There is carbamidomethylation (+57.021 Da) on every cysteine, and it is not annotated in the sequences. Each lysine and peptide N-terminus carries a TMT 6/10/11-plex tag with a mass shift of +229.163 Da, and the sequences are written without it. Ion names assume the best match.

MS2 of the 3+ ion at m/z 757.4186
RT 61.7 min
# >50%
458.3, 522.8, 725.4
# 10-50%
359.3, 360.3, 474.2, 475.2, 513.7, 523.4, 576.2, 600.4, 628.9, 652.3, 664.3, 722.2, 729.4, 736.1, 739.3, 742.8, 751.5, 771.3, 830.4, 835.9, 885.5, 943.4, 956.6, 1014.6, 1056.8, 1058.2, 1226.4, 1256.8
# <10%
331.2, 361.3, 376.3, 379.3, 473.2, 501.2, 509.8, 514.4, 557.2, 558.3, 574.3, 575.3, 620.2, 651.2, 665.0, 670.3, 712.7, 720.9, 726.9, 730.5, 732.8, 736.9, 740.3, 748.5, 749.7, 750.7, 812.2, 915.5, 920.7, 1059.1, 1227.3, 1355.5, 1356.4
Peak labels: {"y7^2+": 522.8, "y6^2+": 458.3, "b8": 1014.6, "y9^2+": 628.9, "b10": 1226.4, "precursor-H2O^3+": 751.5, "y16^2+": 956.6, "b7": 943.4, "y9": 1256.8, "b5": 729.4, "y10^2+": 664.3, "y13^2+": 835.9, "b6": 830.4, "b4": 600.4, "b1": 359.3, "y12^2+": 771.3, "y14^2+": 885.5, "b10 13C": 1227.3, "y11^2+": 720.9, "b11": 1355.5, "b3": 501.2, "y6": 915.5, "b12^2+": 726.9, "y1": 376.3, "b11 13C": 1356.4, "a3": 473.2, "a1": 331.2}
Rank 1: EAAVETLAPDEPATNRK (0.99)
Monoisotopic mass: 2269.2320 Da
Mass error: +0.9 ppm
Matched intensity: 51%
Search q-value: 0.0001
From protein: Tumor suppressor candidate gene 1 protein homolog (Tusc1, Q673H1)
Neutral mass: 2269.234 Da

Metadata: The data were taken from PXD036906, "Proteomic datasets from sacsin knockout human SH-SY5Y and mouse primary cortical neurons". The sample was obtained from Mus musculus. Proteolysis: trypsin. Precursor fragmentation: CID. Fragment tolerance: 0.5 m/z.